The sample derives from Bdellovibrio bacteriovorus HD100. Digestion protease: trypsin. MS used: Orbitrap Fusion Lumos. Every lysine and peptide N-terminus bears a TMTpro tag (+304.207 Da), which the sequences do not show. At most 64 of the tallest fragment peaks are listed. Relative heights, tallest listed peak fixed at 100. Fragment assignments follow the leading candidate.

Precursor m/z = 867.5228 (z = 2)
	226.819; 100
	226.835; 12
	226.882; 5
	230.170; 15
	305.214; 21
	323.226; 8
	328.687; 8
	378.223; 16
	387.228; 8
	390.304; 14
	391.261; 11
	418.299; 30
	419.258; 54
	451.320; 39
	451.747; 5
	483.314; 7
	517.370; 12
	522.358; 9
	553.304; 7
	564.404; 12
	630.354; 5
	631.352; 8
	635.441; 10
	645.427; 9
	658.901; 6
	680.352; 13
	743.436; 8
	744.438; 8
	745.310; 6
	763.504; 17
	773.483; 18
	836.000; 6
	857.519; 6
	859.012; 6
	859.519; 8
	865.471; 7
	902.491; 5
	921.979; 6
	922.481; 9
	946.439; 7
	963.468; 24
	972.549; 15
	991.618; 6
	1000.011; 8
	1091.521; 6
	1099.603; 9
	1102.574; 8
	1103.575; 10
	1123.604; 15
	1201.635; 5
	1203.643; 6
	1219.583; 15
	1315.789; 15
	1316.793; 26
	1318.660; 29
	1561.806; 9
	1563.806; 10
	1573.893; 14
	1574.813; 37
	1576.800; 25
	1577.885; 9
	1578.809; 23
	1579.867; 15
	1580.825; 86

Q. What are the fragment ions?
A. 451.320 y1 +K | 564.404 y2 +I | 635.441 y3 +A | 763.504 y4 +Q | 991.618 y6 +LD | 1315.789 y10 | 419.258 b1 +N | 630.354 b4 +PGG | 743.436 b5 +L | 1099.603 b8 +LDQ | 391.261 a1 | 859.012 precursor-NH3(2+) | 305.214 intact tag | 859.519 precursor-NH3(2+) isotope

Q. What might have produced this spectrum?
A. NPGGLLDQAIK
Est. probability: 99%

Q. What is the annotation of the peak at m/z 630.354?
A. m/z 630.354, ion b4, the first 4 residues (NPGG), charge 1+.

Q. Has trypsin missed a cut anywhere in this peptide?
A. Missed cleavages: none.

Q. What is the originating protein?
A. Carboxyl-terminal protease (ctpA, Q6MRC0), residues 240 to 250.